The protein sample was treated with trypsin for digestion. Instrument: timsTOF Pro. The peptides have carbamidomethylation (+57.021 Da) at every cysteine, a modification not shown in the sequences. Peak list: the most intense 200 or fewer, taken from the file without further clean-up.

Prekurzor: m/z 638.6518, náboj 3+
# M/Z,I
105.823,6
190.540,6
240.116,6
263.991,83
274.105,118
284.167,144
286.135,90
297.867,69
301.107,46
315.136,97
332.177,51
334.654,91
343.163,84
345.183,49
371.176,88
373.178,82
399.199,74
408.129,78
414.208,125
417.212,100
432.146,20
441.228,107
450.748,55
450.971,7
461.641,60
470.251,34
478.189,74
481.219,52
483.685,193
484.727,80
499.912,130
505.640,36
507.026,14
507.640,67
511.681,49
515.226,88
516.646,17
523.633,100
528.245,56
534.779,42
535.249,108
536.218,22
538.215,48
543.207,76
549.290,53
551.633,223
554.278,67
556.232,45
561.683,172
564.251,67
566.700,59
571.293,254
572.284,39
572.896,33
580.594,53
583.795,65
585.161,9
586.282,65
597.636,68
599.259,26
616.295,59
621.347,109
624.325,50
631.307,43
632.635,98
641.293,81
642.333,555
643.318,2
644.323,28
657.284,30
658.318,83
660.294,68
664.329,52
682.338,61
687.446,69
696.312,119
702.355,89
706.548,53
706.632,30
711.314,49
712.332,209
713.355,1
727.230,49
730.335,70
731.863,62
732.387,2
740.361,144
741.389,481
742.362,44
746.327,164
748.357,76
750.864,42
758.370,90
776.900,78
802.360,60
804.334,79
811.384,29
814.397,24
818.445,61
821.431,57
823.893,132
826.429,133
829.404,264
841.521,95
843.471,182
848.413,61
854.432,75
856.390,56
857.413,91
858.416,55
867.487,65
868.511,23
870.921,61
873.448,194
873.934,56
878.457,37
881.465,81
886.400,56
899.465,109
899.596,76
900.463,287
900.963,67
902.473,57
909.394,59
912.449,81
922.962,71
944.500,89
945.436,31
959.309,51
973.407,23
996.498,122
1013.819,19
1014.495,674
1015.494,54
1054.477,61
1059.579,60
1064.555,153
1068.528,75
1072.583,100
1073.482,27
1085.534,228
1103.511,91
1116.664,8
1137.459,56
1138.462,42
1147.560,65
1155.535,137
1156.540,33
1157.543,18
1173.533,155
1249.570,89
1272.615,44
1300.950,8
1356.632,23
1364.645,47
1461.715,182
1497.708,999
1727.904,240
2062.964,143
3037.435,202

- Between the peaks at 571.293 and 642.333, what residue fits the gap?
  Between the peaks lies a gap of 71.040, matching alanine (A), for which the residue mass is 71.037.

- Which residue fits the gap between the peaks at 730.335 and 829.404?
  The peaks are 99.069 apart, matching valine (V) with residue mass 99.068.

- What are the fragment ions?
  1497.708 = y14, 1014.495 = y9, 642.333 = y5, 741.389 = y6, 829.404 = b8, 571.293 = y4, 1085.534 = y10, 712.332 = b7-H2O, 1173.533 = b12, 284.167 = y2, 740.361 = y14-H2O(2+), 1155.535 = b12-H2O, 996.498 = y9-H2O, 899.465 = y8, 441.228 = y8-H2O(2+), 417.212 = b4, 632.635 = precursor-H2O(3+), 881.465 = y8-H2O, 399.199 = b4-H2O, 730.335 = b7, 554.278 = y4-NH3, 583.795 = y11-H2O(2+), 1054.477 = b11-H2O, 1015.494 = y9+i, 624.325 = y5-H2O, 1272.615 = b13, 470.251 = y3, 1156.540 = b12-H2O+i, 811.384 = b8-H2O, 599.259 = int PESVAD, 814.397 = y15-NH3(2+), 1157.543 = b12-H2O+2i

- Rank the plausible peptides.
  APTFPESVADGTVATWHK
Posterior probability: 99%

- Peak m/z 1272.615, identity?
  m/z 1272.615 corresponds to b13, i.e. the first 13 residues (APTFPESVADGTV), charge 1+.

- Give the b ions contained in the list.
  b4, b7, b8, b12 and b13.

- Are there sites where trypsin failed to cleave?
  Count: 0.

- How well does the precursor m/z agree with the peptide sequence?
  theoretical_mz=638.6513; error=+0.9 ppm.